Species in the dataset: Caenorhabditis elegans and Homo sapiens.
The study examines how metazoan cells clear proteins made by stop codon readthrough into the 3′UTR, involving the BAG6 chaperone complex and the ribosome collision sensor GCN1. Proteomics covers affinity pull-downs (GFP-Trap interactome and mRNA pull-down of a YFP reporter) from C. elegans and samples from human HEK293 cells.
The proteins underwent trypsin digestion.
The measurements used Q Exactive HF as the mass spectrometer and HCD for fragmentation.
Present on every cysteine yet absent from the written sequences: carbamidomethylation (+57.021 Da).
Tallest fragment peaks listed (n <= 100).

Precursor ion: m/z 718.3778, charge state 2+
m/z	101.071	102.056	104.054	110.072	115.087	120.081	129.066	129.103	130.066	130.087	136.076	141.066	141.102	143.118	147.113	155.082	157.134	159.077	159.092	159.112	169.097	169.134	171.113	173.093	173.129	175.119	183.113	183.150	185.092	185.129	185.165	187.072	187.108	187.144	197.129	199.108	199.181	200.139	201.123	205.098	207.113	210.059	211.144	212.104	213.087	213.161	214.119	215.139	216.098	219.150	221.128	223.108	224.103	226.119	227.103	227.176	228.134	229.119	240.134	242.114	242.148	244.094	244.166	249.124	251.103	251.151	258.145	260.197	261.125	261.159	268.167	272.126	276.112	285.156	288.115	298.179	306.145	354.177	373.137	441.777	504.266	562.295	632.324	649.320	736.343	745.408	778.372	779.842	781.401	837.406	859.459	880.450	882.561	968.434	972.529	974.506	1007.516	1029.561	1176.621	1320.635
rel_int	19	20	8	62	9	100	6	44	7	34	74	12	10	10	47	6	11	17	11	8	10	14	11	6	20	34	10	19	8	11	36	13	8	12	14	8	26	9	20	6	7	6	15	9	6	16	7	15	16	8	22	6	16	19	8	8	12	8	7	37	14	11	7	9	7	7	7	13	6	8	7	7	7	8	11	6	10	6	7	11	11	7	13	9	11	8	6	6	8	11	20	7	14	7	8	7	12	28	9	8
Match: GTTFGINIQDEIK (secure)
PTMs: none; Elemental formula: C63H102N16O22; Theoretical neutral mass: 1434.7355 Da; Source protein: Trehalose-phosphatase (gob-1, Q9XTQ5); Residues: 75-87; Species: Caenorhabditis elegans; Neutral mass: 1434.741 Da; Order not fixed by the main ion series: G1-T2, D10-E11
Fragment assignments: Imm-Q (101.07), Imm-E (102.06), Imm-F (120.08), y1-H2O (129.10), y1-NH3 (130.09), b2-H2O (141.07), y1 (147.11), b2 (159.08), b3-H2O (242.11), y2 (260.20), int GIN (285.16), int TFG (306.15), int QDE (373.14), y4 (504.27), y5 (632.32), y6 (745.41), y7 (859.46), y8 (972.53), y9 (1029.56), y10 (1176.62)